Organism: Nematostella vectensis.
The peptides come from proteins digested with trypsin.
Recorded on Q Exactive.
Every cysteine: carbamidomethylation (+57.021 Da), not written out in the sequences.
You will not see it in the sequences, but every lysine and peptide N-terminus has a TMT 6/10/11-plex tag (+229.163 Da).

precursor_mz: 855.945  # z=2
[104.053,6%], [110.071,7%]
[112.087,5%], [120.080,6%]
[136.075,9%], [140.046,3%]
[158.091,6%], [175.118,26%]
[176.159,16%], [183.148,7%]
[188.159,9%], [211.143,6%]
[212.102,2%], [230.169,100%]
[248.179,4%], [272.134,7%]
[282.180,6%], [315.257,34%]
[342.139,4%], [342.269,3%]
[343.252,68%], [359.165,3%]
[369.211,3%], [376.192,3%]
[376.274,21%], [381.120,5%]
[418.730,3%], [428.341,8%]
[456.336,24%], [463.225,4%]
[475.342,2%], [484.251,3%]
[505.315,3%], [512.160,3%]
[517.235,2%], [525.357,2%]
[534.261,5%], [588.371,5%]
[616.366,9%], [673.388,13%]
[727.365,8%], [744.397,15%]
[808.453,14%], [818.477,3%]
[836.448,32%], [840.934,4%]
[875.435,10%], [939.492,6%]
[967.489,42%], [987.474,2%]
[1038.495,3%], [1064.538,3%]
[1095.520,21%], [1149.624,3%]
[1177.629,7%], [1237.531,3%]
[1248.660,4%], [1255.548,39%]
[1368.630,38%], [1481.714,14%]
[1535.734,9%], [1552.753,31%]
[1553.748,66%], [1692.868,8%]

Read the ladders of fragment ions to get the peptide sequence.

The 2+ precursor ion, m/z 855.945, has neutral mass 1709.875 Da.

y series (read from the C-terminus; start 19.018, water plus a proton):
y1 175.118: +156.100 = R
y3 376.192: +201.074 = a mass that would fit N + S
y4 463.225: +87.033 = S
y5 534.261: +71.036 = A
y7 744.397: +210.136 = a mass that would fit L/I + P
y8 875.435: +131.038 = M
y9 1038.495: +163.060 = Y
y10 1095.520: +57.025 = G
y11 1255.548: +160.028 = C(+57.02)
y12 1368.630: +113.082 = L/I
MH+ minus the last y ion: 342.25 = L/I with the terminal +229.16

From the N-terminus, the b series, with one proton (1.007) as its origin:
b1 343.252: +342.245 = L/I with the terminal +229.16
b2 456.336: +113.084 = L/I
b3 616.366: +160.030 = C(+57.02)
b4 673.388: +57.022 = G
b5 836.448: +163.060 = Y
b6 967.489: +131.041 = M
b7 1064.538: +97.049 = P
b8 1177.629: +113.091 = L/I
b9 1248.660: +71.031 = A

So far the sequence reads LLCGYMPLAS(201.074 Da)R, with masses in place of the unread parts. Each L may be isoleucine.

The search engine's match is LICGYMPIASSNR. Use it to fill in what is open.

201.074 = SN (calculated 201.075)
Whole peptide: calculated 1709.880 Da, measured 1709.875.

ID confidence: almost certain
Peak identities: imm(M) at 104.053 | imm(R-NH3) at 112.087 | imm(Y) at 136.075 | y1-NH3 at 158.091 | y1 at 175.118 | int. PI-CO at 183.148 | int. PI at 211.143 | cleaved tag at 230.169 | y2-NH3 at 272.134 | int. PIA at 282.180 | a1 at 315.257 | b1 at 343.252 | y3-NH3 at 359.165 | int. PIAS at 369.211 | y3 at 376.192 | int. CGY at 381.120 | a2 at 428.341 | b2 at 456.336 | y4 at 463.225 | int. CGYM at 512.160 | y5-NH3 at 517.235 | y5 at 534.261 | a3 at 588.371 | b3 at 616.366 | b4 at 673.388 | y7-NH3 at 727.365 | y7 at 744.397 | a5 at 808.453 | b5 at 836.448 | y8 at 875.435 | a6 at 939.492 | b6 at 967.489 | y9 at 1038.495 | b7 at 1064.538 | y10 at 1095.520 | a8 at 1149.624 | b8 at 1177.629 | y11-H2O at 1237.531 | b9 at 1248.660 | y11 at 1255.548 | y12 at 1368.630